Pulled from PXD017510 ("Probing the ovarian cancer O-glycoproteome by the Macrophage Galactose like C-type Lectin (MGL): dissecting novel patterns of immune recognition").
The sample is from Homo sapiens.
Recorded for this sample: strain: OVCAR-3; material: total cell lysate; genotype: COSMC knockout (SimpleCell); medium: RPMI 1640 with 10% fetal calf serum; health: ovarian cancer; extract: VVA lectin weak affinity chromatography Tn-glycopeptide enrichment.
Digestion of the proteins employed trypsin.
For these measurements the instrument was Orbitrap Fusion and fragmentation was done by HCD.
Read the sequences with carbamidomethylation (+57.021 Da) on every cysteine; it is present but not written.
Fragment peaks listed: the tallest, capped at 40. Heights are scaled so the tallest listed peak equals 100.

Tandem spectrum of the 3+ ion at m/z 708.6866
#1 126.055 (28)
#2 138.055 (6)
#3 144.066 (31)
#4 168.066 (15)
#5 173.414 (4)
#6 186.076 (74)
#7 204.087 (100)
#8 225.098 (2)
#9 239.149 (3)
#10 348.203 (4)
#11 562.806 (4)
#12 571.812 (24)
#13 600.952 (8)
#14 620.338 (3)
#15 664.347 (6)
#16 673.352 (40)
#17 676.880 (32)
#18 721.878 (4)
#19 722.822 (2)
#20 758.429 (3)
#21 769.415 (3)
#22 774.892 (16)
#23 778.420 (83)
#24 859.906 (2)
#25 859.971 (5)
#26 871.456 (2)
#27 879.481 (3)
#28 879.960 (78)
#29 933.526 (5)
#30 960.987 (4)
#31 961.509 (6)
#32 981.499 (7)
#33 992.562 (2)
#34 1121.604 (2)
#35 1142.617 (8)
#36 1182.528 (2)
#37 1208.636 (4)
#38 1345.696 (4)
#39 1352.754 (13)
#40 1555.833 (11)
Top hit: no peptide assigned
Observed mass: 2123.038 Da